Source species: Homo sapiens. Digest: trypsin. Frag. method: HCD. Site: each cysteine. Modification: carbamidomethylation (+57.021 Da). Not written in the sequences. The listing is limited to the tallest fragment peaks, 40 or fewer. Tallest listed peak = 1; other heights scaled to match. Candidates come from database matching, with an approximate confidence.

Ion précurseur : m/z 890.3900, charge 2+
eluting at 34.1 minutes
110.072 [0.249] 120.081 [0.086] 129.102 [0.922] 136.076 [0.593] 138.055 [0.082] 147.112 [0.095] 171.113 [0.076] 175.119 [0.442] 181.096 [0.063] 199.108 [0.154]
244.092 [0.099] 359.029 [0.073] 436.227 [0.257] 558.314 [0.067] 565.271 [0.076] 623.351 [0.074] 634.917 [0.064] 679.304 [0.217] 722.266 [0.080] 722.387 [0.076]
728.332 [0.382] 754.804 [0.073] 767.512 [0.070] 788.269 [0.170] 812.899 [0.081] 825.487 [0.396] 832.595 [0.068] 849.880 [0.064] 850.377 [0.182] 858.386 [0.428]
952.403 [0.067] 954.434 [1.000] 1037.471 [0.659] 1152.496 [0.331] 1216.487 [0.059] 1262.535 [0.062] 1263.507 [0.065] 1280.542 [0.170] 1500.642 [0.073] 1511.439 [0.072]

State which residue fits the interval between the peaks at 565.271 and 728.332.
Peak-to-peak difference 163.061; matches tyrosine (Y), residue mass 163.063.

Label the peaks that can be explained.
175.119 [y1 +R] | 565.271 [y4 +ENF] | 728.332 [y5 +Y] | 954.434 [y7 +PE] | 1216.487 [y9 +DM[+15.9949]] | 436.227 [b4] | 679.304 [b6 +QD] | 1037.471 [y8-CH4SO] | 1152.496 [y9-CH4SO] | 1500.642 [y12-CH4SO] | 199.108 [b2-NH3] | 1280.542 [b11-CH4SO] | 858.386 [precursor-CH4SO++] | 120.081 [immonium F] | 136.076 [immonium Y]

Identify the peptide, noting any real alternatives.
{"KSGYQDM[+15.9949]PEYENFR": 0.99}